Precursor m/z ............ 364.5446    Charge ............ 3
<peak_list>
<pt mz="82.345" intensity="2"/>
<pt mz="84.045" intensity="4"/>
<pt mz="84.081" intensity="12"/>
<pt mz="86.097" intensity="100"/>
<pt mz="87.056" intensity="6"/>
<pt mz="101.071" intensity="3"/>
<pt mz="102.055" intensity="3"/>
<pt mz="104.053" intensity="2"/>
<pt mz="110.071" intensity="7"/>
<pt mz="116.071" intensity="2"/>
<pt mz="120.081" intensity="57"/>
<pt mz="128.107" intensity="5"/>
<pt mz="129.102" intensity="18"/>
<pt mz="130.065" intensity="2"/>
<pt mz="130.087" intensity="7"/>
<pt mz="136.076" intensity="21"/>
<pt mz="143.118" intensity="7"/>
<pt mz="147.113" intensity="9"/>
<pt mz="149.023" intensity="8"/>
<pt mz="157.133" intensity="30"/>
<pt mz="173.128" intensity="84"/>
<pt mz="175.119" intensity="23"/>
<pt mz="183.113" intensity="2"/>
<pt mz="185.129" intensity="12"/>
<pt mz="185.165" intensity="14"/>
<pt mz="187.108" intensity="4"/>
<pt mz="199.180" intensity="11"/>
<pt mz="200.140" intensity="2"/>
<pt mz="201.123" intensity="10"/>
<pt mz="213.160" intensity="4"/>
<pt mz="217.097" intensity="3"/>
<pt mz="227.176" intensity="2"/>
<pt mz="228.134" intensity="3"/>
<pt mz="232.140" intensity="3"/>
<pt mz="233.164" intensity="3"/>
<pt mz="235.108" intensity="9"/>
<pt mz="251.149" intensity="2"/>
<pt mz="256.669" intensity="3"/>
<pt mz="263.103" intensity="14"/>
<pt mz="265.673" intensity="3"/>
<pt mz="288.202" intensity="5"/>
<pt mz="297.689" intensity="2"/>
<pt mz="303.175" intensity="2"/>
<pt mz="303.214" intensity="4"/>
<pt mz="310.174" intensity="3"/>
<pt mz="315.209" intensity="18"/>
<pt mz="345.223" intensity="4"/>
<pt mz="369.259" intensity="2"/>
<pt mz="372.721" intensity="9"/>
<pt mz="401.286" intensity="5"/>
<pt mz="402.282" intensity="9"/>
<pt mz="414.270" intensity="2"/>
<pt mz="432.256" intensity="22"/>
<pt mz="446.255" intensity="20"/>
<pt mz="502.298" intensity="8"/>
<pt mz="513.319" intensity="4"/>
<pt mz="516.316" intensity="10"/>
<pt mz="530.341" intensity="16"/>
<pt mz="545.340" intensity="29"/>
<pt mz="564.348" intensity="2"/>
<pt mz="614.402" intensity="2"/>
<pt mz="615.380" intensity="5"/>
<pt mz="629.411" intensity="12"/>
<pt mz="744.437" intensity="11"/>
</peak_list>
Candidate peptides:
1. SIFDVQVKR (confidence 0.50)
2. SLFDVQVKR (confidence 0.50)
Precursor neutral mass: 1090.612 Da
Annotation, assuming the first:
  175.12 y1
  303.21 y2
  402.28 y3
  530.34 y4
  265.67 y4++
  629.41 y5
  315.21 y5++
  744.44 y6
  372.72 y6++
  446.26 y7++
  201.12 b2
  513.32 y4-NH3
  183.11 b2-H2O
  173.13 a2
  200.14 int(VQ-CO)
  228.13 int(VQ)
  235.11 int(FD-CO)
  263.10 int(FD)
  84.05 immonium Q-NH3
  84.08 immonium K-NH3
  86.10 immonium L/I
  101.07 immonium Q
  120.08 immonium F

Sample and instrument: Proteolysis: trypsin.